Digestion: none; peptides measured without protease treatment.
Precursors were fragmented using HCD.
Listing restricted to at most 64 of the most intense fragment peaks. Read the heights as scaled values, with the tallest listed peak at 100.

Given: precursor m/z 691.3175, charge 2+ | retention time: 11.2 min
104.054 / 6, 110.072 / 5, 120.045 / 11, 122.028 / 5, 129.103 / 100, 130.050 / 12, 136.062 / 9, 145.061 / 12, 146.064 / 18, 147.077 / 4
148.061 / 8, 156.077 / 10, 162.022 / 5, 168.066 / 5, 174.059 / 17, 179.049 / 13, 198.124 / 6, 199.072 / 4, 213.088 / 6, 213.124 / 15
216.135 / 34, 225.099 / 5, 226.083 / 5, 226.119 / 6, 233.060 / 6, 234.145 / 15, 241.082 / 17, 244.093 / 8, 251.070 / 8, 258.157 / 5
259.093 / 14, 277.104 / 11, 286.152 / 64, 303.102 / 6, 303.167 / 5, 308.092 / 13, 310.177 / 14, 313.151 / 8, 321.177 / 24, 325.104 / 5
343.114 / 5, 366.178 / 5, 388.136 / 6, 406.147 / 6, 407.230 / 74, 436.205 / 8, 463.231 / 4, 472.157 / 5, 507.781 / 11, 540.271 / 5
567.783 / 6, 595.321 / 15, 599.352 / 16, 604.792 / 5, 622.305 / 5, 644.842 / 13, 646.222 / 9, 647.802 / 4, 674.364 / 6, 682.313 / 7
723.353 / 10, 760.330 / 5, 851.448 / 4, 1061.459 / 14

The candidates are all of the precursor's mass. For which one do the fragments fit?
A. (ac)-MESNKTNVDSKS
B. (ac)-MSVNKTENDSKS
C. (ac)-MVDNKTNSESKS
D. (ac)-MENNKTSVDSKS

D

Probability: 99%
Assigned peaks: 104.05: M immonium; 146.06: a1; 174.06: b1; 216.14: y2-H2O; 234.15: y2; 303.10: b2; 303.17: y3-H2O; 321.18: y3; 436.21: y4; 540.27: y10(2+); 604.79: y11(2+); 622.31: y6; 682.31: prec-H2O(2+); 723.35: y7; 760.33: b6; 851.45: y8; 1061.46: b9